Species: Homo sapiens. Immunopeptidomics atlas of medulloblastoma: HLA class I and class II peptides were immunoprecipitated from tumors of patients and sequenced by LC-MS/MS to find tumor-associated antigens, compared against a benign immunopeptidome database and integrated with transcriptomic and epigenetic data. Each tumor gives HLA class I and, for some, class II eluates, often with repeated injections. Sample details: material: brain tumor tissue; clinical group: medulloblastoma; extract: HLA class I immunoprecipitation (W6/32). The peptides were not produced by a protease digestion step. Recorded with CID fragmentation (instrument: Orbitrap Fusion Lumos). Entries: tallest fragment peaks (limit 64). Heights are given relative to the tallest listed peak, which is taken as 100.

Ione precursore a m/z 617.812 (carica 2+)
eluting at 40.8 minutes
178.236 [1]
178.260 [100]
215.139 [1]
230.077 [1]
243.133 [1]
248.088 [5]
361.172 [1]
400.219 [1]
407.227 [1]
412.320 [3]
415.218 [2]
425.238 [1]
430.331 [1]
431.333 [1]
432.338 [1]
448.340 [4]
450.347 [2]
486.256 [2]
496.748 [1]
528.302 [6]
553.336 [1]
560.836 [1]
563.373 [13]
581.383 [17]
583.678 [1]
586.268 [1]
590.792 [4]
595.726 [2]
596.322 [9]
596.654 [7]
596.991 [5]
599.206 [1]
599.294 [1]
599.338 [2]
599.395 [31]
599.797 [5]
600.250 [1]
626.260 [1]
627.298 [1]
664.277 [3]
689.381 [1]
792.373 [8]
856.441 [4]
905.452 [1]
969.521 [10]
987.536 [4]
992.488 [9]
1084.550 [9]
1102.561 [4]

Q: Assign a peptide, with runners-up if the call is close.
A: EISLKDSTLDN
Certainty: almost certain, 99%
Alternatives: nothing close

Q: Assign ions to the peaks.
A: 248.088 (y2+), 361.172 (y3+), 664.277 (y6+), 792.373 (y7+), 905.452 (y8+), 992.488 (y9+), 496.748 (y9++), 243.133 (b2+), 987.536 (b9+), 1102.561 (b10+), 230.077 (y2-H2O+), 425.238 (b4-H2O+), 553.336 (b5-H2O+), 856.441 (b8-H2O+), 969.521 (b9-H2O+), 1084.550 (b10-H2O+), 215.139 (a2+)

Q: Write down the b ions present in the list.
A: b2, b9 and b10.

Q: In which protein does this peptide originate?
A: PC4 and SFRS1-interacting protein (PSIP1, O75475), residues 520 to 530.

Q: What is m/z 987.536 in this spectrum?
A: At m/z 987.536: b9+, corresponding to the first 9 residues (EISLKDSTL), charge 1+.